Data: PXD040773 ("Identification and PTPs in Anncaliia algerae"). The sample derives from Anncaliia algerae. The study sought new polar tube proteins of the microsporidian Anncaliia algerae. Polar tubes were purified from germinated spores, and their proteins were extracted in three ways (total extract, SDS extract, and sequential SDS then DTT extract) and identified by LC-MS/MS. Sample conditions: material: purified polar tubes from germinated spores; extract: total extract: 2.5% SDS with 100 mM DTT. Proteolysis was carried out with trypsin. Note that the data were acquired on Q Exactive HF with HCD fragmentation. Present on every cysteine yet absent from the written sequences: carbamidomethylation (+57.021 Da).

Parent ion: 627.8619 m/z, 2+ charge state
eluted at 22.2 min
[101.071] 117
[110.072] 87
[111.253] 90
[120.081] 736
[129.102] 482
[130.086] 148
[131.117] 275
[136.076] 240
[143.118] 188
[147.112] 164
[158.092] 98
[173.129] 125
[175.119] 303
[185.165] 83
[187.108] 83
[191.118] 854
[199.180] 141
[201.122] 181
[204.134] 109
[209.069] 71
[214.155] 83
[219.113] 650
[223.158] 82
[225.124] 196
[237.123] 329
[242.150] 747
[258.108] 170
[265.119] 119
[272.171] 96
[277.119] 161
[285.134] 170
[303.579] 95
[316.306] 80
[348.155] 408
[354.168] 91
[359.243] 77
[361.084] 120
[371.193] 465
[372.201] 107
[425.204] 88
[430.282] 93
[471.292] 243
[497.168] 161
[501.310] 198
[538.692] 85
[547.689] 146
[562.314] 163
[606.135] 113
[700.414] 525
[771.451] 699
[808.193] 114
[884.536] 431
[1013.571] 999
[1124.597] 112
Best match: IQELAAQAAALR (0.99)
Chemical formula: C54H95N17O17 | Precursor mass error: +0.0 ppm | Cleavages seen: 8 of 11 | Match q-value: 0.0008 | Order taken from the database: I1-Q2, A6-Q7, A10-L11
Annotation: y1 +R = 175.119 | y3 +AL = 359.243 | y4 +A = 430.282 | y5 +A = 501.310 | y7 +AQ = 700.414 | y8 +A = 771.451 | y9 +L = 884.536 | y10 +E = 1013.571 | b2 +IQ = 242.150 | b3 +E = 371.193 | y1-NH3 = 158.092 | y11-NH3 = 1124.597 | y11-H2O²⁺ = 562.314 | b2-NH3 = 225.124 | b3-NH3 = 354.168 | a2 = 214.155 | internal QE = 258.108 | imm Q = 101.071